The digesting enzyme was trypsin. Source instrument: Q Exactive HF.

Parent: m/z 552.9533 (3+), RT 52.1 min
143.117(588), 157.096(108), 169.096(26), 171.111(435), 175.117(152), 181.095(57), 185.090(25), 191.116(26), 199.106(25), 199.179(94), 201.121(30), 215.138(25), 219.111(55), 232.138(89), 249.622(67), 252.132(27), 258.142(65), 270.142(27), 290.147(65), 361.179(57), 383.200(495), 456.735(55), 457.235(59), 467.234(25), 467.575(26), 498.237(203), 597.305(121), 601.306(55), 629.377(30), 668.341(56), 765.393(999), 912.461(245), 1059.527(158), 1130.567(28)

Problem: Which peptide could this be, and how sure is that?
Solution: GISPTAAFFPAVHEGR
Match probability: 99%

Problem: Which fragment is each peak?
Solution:
| m/z | ion |
|---|---|
| 765.393 | y7+ |
| 143.117 | a2+ |
| 383.200 | y7++ |
| 171.111 | b2+ |
| 912.461 | y8+ |
| 498.237 | y4+ |
| 1059.527 | y9+ |
| 175.117 | y1+ |
| 597.305 | y5+ |
| 157.096 | int. SP-CO |
| 232.138 | y2+ |
| 249.622 | y4++ |
| 290.147 | int. AAF |
| 258.142 | b3+ |
| 457.235 | y8++ isotope |
| 361.179 | y3+ |
| 181.095 | y3++ |
| 668.341 | y6+ |
| 601.306 | y11++ |
| 456.735 | y8++ |
| 219.111 | int. AF |
| 201.121 | int. IS |
| 1130.567 | y10+ |
| 270.142 | int. PTA |
| 252.132 | int. PTA-H2O |
| 191.116 | int. AF-CO |
| 169.096 | int. PA |
| 185.090 | int. SP |
| 199.106 | int. PT |
| 467.234 | y13+++ |